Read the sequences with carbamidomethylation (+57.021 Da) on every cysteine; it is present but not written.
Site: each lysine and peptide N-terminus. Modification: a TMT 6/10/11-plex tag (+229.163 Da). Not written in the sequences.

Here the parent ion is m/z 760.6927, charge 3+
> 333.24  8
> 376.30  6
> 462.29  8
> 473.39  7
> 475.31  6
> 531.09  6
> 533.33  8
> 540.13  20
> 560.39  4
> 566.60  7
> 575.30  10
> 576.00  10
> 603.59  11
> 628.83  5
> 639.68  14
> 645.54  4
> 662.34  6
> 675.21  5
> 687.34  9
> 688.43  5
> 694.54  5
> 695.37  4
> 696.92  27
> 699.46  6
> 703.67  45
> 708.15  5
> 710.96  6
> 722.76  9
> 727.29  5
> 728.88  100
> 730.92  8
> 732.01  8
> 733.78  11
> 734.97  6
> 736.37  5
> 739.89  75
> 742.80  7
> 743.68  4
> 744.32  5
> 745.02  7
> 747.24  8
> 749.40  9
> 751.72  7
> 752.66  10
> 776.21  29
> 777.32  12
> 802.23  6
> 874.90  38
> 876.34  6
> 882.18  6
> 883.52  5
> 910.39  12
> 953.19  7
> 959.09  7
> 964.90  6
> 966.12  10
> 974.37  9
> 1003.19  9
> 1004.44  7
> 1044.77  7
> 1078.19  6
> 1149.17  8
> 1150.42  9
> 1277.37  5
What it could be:
* SELQDM[Oxidation]EAQQVNEAESAR [secure]
Theoretical neutral mass: 2279.0539 Da
Error: +1.1 ppm
Protein: Golgin subfamily A member 5 (GOLGA5, Q8TBA6)
Organism: Homo sapiens
Precursor neutral mass: 2279.056 Da
Peak labels: 333.24 = y3, 462.29 = y4, 533.33 = y5, 662.34 = y6, 776.21 = y7, 1003.19 = y9, 739.89 = y13++, 687.34 = b4, 802.23 = b5, 575.30 = b8++, 1277.37 = b9, 639.68 = b9++, 703.67 = b10++, 752.66 = b11++, 874.90 = b13++, 910.39 = b14++, 974.37 = b15++, 688.43 = b4 M+1, 777.32 = y7 M+1

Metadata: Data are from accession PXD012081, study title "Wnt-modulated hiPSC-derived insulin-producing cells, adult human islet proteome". Species: Homo sapiens. Conditions of this sample: run type: fraction series; material: hiPSC-derived pancreatic endocrine cells and adult pancreatic islets (mixed in TMT pool); extract: basic pH reversed-phase peptide fraction. Enzymatic digestion was performed using trypsin. Run on Orbitrap Fusion, fragmented with CID. Expect fragment mass errors of up to 0.5 m/z.